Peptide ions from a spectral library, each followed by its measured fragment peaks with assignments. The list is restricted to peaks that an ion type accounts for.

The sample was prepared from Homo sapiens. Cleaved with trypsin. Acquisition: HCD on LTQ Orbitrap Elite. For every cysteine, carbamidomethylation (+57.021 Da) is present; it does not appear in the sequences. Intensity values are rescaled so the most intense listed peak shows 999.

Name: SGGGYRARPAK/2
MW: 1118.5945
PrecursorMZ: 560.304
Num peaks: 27
129.102 95 y1-H2O
130.086 43 y1-NH3
136.076 44 imm Y
145.060 100 b2
147.113 81 y1
202.082 49 b3
218.150 25 y2
259.104 39 b4
315.202 144 y3
394.693 36 b8-NH3²⁺
403.206 218 b8²⁺
451.253 43 y8-NH3²⁺
478.737 24 b10-NH3²⁺
479.764 94 y9-NH3²⁺
487.252 75 b10²⁺
508.275 93 y10-NH3²⁺
542.341 93 y5
551.299 176 prec-H2O²⁺
551.792 999 prec-NH3²⁺
578.266 37 b6
681.413 81 y6-NH3
788.379 144 b8-NH3
805.407 54 b8
844.476 43 y7-NH3
901.501 49 y8-NH3
956.465 64 b10-NH3
958.523 59 y9-NH3
Confidence: 99%